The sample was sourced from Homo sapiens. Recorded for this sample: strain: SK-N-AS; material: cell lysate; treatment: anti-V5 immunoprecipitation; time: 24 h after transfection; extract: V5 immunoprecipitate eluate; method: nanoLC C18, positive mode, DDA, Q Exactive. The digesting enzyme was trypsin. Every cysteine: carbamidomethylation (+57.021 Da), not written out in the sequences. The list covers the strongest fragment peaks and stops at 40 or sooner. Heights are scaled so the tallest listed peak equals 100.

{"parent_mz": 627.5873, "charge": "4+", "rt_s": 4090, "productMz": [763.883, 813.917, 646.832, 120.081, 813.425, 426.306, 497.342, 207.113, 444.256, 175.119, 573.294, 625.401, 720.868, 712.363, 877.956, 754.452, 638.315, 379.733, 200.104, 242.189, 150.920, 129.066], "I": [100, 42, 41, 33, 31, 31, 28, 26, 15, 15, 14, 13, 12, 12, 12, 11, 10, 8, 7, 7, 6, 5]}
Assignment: KALLAQEQVSFFEEERNILSR [confident]
Modified residues: none
Molecular formula: C111H179N31O35
Theoretical neutral mass: 2506.3180 Da
Precursor mass error: +0.8 ppm
Bonds covered: 11 of 20
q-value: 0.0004
Source protein: Citron Rho-interacting kinase (CIT, O14578)
Location: 131-151
Measured neutral mass: 2506.320 Da
Stretches of unproven order: K1-L4, S10-F11, R16-S20
Identified fragments: 120.08 immonium F; 175.12 y1; 200.10 internal AQ; 379.73 y6(2+); 426.31 b4; 444.26 y7(2+); 497.34 b5; 573.29 y9(2+); 625.40 b6; 638.32 y10-NH3(2+); 646.83 y10(2+); 754.45 b7; 763.88 y12(2+); 813.43 y13(2+)